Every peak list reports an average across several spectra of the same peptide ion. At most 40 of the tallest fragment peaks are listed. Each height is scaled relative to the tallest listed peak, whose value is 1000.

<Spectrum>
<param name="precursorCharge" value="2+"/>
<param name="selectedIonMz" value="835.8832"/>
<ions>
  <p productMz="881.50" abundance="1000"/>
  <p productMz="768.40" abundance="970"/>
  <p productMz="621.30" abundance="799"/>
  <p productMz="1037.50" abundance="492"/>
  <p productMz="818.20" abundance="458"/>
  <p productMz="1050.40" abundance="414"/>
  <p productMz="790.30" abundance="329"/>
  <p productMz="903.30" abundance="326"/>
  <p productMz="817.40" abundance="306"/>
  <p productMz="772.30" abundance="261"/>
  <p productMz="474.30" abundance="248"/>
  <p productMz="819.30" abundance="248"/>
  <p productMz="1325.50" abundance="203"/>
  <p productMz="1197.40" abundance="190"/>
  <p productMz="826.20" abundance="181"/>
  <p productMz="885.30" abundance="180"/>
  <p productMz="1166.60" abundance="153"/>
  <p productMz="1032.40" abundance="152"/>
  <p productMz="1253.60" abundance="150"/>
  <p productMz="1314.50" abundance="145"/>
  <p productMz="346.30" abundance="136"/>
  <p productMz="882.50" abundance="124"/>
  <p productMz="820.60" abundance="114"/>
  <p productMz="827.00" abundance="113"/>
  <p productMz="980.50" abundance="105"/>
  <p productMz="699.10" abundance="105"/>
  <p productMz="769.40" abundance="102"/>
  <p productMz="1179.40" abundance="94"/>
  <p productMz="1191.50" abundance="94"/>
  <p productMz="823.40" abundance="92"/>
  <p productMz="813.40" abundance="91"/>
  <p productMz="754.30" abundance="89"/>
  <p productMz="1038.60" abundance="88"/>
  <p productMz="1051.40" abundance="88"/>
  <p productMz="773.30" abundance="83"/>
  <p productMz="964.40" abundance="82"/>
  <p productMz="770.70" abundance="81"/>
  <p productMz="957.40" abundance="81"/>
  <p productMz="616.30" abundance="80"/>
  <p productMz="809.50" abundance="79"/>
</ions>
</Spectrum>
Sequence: GECQSEGVLFFQGNR 99%
Mods: none
Molecular formula: C71H107N21O24S
Backbone bonds with an ion: 9 of 14
Protein match: Hemopexin (Hpx, P20059)
Residues whose order the peaks leave open: G1-Q4, G13-R15
Annotation:
ion	m/z
y7	881.50
y6	768.40
y5	621.30
y9	1037.50
b10	1050.40
b8	790.30
b9	903.30
b8-H2O	772.30
y4	474.30
b12	1325.50
b11	1197.40
b9-H2O	885.30
y10	1166.60
b10-H2O	1032.40
y11	1253.60
y3	346.30
y7 isotope	882.50
y8	980.50
y6 isotope	769.40
b11-H2O	1179.40
y9 isotope	1038.60
b10 isotope	1051.40
b6-H2O	616.30

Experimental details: Organism of origin: Rattus norvegicus. Fragmentation: CID. Fragment m/z values are accurate only to about 0.5.